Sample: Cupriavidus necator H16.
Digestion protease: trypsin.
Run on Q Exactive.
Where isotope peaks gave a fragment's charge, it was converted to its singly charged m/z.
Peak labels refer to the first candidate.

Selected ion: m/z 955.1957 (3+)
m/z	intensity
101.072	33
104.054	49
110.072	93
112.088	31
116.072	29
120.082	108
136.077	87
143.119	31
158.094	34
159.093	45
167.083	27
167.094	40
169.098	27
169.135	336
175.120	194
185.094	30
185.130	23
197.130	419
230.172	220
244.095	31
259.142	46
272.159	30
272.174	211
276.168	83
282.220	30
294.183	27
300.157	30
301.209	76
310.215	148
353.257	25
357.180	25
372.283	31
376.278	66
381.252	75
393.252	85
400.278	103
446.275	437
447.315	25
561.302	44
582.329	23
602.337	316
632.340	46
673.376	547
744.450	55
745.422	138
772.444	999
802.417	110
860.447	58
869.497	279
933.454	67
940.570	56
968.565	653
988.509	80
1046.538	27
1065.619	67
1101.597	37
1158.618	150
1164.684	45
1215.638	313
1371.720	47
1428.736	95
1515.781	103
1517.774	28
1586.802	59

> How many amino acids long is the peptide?
28 residues.

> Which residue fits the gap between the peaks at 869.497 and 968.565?
The separation is 99.068, consistent with valine (V) at residue mass 99.068.

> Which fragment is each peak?
175.120 -> y1 +R, 276.168 -> y2 +T, 446.275 -> y4 +GI, 561.302 -> y5 +D, 632.340 -> y6 +A, 745.422 -> y7 +L, 860.447 -> y8 +D, 988.509 -> y9 +Q, 1101.597 -> y10 +L, 1158.618 -> y11 +G, 1215.638 -> y12 +G, 1371.720 -> y14 +GV, 1428.736 -> y15 +G, 1515.781 -> y16 +S, 301.209 -> b1 +[+229.1629]-A, 400.278 -> b2 +V, 602.337 -> b4 +SD, 673.376 -> b5 +A, 772.444 -> b6 +V, 869.497 -> b7 +P, 968.565 -> b8 +V, 1065.619 -> b9 +P, 1164.684 -> b10 +V, 158.094 -> y1-NH3, 259.142 -> y2-NH3, 372.283 -> a2, 744.450 -> a6, 940.570 -> a8, 169.135 -> int VP-CO, 185.130 -> int IA, 197.130 -> int VP, 244.095 -> int QD, 272.159 -> int IAS, 294.183 -> int PVP, 300.157 -> int DLA, 310.215 -> int PVI, 357.180 -> int LQD, 381.252 -> int PVIA, 393.252 -> int VPVP, 101.072 -> imm. Q, 112.088 -> imm. R-NH3, 230.172 -> cleaved tag

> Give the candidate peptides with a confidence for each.
#1 [+229.1629]-AVSDAVPVPVIASGGVGGLQDLADGITR (confidence 0.99)

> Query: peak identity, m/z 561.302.
You are looking at y5 at m/z 561.302, which corresponds to the last 5 residues (DGITR), charge 1+.